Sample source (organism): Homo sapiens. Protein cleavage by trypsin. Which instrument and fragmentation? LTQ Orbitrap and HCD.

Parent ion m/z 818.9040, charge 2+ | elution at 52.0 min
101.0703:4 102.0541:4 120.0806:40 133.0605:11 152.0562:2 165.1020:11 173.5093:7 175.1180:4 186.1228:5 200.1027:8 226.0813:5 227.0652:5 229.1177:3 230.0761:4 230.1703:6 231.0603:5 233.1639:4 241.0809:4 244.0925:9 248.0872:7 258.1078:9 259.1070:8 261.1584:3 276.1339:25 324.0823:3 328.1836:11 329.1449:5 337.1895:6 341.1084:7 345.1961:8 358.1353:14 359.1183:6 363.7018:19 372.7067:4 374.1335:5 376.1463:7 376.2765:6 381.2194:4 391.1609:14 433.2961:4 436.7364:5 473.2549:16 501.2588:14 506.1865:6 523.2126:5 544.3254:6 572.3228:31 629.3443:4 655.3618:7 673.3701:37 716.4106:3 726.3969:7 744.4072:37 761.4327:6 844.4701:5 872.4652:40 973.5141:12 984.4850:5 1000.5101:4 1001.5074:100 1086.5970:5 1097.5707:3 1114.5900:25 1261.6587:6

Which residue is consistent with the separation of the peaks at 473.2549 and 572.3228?
That is a gap of 99.0679, so it matches valine (V) (residue mass 99.0684).

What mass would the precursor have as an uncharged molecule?
The value is 1635.793 Da, the product of (m/z − 1.00728) and 2.

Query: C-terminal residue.
N = asparagine.

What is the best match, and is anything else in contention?
[+229.1629]-DQVTAQEIFQDN
Match probability: 99%

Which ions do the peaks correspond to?
1001.5074 = b7 | 120.0806 = imm. F | 872.4652 = b6 | 744.4072 = b5 | 673.3701 = b4 | 572.3228 = b3 | 276.1339 = internal FQ | 1114.5900 = b8 | 473.2549 = b2 | 358.1353 = y3-H2O | 391.1609 = internal FQD | 973.5141 = a7 | 133.0605 = y1 | 258.1078 = internal QE | 244.0925 = internal QD | 200.1027 = internal AQ | 345.1961 = b1 | 655.3618 = b4-H2O | 376.1463 = y3 | 248.0872 = y2 | 726.3969 = b5-H2O | 544.3254 = a3 | 506.1865 = y4-NH3 | 230.1703 = cleaved tag | 359.1183 = y3-NH3 | 1261.6587 = b9 | 231.0603 = y2-NH3 | 523.2126 = y4 | 844.4701 = a6 | 984.4850 = b7-NH3 | 1086.5970 = a8 | 329.1449 = internal AQE | 101.0703 = imm. Q | 233.1639 = internal IF-CO | 102.0541 = imm. E | 230.0761 = y2-H2O | 716.4106 = a5 | 261.1584 = internal IF | 1097.5707 = b8-NH3

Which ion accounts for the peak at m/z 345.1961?
The m/z 345.1961 peak is b1, meaning the first residue (D), charge 1+.

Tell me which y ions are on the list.
y1, y2, y3 and y4.

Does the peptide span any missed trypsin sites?
No missed cleavages.